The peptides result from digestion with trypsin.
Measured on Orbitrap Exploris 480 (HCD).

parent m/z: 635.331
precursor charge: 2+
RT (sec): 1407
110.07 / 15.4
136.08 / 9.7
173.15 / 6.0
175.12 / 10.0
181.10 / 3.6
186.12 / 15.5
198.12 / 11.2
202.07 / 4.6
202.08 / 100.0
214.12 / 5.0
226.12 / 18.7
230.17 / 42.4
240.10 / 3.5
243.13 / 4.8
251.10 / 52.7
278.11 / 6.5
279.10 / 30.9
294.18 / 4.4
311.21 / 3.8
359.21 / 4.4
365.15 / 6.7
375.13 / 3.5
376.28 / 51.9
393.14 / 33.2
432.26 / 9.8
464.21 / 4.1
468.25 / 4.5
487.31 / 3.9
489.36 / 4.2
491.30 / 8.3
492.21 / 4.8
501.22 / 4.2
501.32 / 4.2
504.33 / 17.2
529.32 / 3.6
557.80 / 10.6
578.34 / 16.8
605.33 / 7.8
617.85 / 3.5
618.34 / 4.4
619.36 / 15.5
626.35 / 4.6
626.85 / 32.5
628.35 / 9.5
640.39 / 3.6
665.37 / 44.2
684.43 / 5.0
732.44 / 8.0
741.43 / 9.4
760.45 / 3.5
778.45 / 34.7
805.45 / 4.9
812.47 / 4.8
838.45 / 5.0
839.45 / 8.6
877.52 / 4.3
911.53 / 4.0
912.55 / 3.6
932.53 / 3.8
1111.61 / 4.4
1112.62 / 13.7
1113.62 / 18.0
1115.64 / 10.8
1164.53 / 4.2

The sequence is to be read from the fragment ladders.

Precursor at m/z 635.331 and 2+, hence neutral mass 1268.647 Da.

y series from the C-terminal end, starting value H2O + H+ (19.018):
y1 376.28: +357.26 = K(+229.16)
y2 491.30: +115.02 = D
y3 578.34: +87.04 = S
y4 665.37: +87.03 = S
y5 778.45: +113.08 = L/I
y6 877.52: +99.07 = V
How far from the last y ion to MH+? 392.13 = a gap of unknown composition

Beginning at a proton (1.007), read the b ions from the N-terminus:
b2 279.10: +278.09 = a gap that fits D + Y, or F + M, or M + M(+15.99) (order open)
b3 393.14: +114.04 = N
b4 492.21: +99.07 = V

From these steps alone: <gap 278.09>NVLSSDK[+229.1629]. Any L could be I.

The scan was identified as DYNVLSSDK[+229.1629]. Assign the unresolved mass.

DY accounts for the 278.09 gap (calc. 278.090).
The whole peptide comes to 1268.645 Da, against 1268.647 measured.

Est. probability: 0.99
Fragment matches: 251.10 [a2] | 376.28 [y1] | 665.37 [y4] | 230.17 [whole tag] | 778.45 [y5] | 393.14 [b3] | 279.10 [b2] | 578.34 [y3] | 136.08 [Y immonium] | 491.30 [y2] | 365.15 [a3] | 492.21 [b4] | 877.52 [y6] | 464.21 [a4] | 375.13 [b3-H2O] | 760.45 [y5-H2O]